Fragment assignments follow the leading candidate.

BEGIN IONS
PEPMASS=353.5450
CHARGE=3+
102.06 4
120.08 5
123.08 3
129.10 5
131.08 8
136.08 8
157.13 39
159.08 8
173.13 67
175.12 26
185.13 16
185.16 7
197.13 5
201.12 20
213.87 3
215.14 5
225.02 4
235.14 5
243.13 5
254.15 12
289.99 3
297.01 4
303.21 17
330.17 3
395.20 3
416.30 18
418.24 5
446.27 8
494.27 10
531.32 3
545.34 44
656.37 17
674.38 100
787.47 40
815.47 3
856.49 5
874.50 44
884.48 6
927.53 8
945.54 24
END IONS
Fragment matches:
- 102.06: immonium E
- 131.08: int SA-CO
- 157.13: int AL-CO
- 159.08: int SA
- 173.13: a2
- 175.12: y1
- 185.13: int AL
- 201.12: b2
- 215.14: int LE-CO
- 243.13: int LE
- 254.15: b3-H2O
- 303.21: y2
- 416.30: y3
- 545.34: y4
- 656.37: y5-H2O
- 674.38: y5
- 787.47: y6
- 927.53: y8-H2O
- 945.54: y8
Potential peptides: {"LSALEELKR": "about even", "LSAIEELKR": "about even"}
Precursor neutral mass: 1057.613 Da

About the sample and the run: The sample was sourced from Nicotiana benthamiana. Digestion enzyme: trypsin. These are deconvoluted peaks, so an ion of higher charge, the precursor included, can appear at its 1+ m/z.